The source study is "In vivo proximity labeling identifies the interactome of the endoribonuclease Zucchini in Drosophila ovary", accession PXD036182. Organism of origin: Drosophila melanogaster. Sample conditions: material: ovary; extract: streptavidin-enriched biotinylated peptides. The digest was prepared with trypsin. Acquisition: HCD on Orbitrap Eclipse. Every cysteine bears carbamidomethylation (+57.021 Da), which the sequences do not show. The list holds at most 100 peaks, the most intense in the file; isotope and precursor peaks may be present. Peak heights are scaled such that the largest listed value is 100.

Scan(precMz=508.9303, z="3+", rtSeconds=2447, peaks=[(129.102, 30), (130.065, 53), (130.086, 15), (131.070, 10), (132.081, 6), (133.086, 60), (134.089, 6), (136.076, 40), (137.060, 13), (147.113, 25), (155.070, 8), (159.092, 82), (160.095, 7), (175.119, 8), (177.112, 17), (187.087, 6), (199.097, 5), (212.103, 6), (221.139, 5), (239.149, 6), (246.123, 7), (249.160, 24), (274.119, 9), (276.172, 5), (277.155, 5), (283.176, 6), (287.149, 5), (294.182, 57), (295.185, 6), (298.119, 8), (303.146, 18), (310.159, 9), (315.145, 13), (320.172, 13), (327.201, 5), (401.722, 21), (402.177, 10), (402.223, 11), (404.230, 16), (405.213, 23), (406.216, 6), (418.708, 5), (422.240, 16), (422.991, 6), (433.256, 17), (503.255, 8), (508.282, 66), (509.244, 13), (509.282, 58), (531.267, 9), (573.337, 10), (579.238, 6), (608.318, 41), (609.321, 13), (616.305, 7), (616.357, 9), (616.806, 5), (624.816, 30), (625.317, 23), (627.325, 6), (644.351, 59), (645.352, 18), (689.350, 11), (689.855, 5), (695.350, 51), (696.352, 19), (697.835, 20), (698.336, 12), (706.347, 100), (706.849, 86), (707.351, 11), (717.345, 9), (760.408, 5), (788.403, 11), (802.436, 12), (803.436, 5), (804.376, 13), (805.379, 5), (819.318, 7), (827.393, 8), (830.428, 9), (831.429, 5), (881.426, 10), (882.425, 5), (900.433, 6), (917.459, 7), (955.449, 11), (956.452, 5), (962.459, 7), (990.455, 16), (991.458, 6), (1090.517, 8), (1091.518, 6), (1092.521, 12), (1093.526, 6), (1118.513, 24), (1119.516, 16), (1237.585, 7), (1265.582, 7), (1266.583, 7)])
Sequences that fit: {"LYRPNWSWQFK": "secure, 99%"}
PTMs: none | Backbone bonds with an ion: 9 of 10 | Organism: Drosophila melanogaster | Termini: one end was not made by the enzyme | Residues whose order the peaks leave open: P4-N5
Fragment annotation: 129.102 y1-H2O, 130.086 y1-NH3, 136.076 imm Y, 147.113 y1, 159.092 imm W, 160.095 imm W+i, 212.103 internal-PN, 246.123 internal-WS-CO, 249.160 a2, 274.119 internal-WS, 276.172 y2-H2O, 277.155 b2, 287.149 internal-WQ-CO, 294.182 y2, 295.185 y2+i, 315.145 internal-WQ, 320.172 internal-YR, 402.177 internal-SWQ, 404.230 y3-H2O, 405.213 y3-NH3, 406.216 y3-NH3+i, 422.240 y3, 433.256 b3, 503.255 precursor-NH3³⁺, 531.267 internal-YRPN, 608.318 y4, 609.321 y4+i, 616.305 b9²⁺, 616.357 a5, 616.806 b9²⁺+i, 624.816 y9²⁺, 625.317 y9²⁺+i, 627.325 b5-NH3, 644.351 b5, 645.352 b5+i, 695.350 y5, 696.352 y5+i, 697.835 y10-NH3²⁺, 698.336 y10-NH3²⁺+i, 706.347 y10²⁺, 706.849 y10²⁺+i, 707.351 y10²⁺+2i, 802.436 a6, 803.436 a6+i, 830.428 b6, 831.429 b6+i, 881.426 y6, 882.425 y6+i, 900.433 b7-NH3, 917.459 b7, 1092.521 y8, 1093.526 y8+i